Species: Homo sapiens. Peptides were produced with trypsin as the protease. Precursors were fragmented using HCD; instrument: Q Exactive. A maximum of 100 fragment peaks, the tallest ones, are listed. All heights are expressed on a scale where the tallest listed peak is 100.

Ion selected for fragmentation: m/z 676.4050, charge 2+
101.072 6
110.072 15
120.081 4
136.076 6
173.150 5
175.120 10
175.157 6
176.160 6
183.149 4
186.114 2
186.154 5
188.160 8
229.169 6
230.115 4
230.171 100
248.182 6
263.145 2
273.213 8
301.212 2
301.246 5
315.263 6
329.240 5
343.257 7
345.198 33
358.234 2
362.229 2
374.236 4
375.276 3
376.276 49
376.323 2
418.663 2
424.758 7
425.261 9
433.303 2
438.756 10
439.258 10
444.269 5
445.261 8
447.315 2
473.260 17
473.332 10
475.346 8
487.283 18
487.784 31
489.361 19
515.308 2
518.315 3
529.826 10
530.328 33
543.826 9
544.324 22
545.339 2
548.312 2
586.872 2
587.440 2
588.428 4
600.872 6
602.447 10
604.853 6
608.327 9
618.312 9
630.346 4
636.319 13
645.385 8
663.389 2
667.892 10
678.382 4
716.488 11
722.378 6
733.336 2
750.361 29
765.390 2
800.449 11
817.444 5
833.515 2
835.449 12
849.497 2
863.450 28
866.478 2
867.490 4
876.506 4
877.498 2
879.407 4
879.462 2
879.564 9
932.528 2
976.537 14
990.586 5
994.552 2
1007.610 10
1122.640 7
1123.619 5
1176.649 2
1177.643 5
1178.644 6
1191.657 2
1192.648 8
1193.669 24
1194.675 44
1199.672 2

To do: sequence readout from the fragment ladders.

The precursor appears at m/z 676.4050 with charge 2+; its neutral mass is 1350.795 Da.

The y ladder begins at 19.018 (water plus a proton) and is read from the C-terminus:
y1 376.276: +357.258 = K(+229.16)
y2 489.361: +113.085 = L/I
y3 602.447: +113.086 = L/I
y4 716.488: +114.041 = N
y6 1007.610: +291.122 = a mass that would fit Q + Y
Taking the last y ion from MH+ leaves 344.19 = D with the terminal +229.16

Reading the b ions from the N-terminus, with a proton (1.007) as the start:
b1 345.198: +344.191 = D with the terminal +229.16
b2 473.260: +128.062 = Q
b3 636.319: +163.059 = Y
b4 750.361: +114.042 = N
b5 863.450: +113.089 = L/I
b6 976.537: +113.087 = L/I
Last b -> MH+ - H2O (whole peptide): 357.26 = K(+229.16)

Peptide match (+229.16)-DQYNLLK(+229.16); calc. mass 1350.791 Da. The masses do not tell L from I, so that choice is not read from the ladders.

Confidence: very strong
Labelled peaks: 101.072 [immonium Q], 136.076 [immonium Y], 230.171 [cleaved tag], 345.198 [b1], 376.276 [y1], 445.261 [a2], 473.260 [b2], 489.361 [y2], 602.447 [y3], 608.327 [a3], 618.312 [b3-H2O], 636.319 [b3], 667.892 [prec-NH3 2+], 716.488 [y4], 733.336 [b4-NH3], 750.361 [b4], 835.449 [a5], 863.450 [b5], 976.537 [b6], 990.586 [y6-NH3], 1007.610 [y6]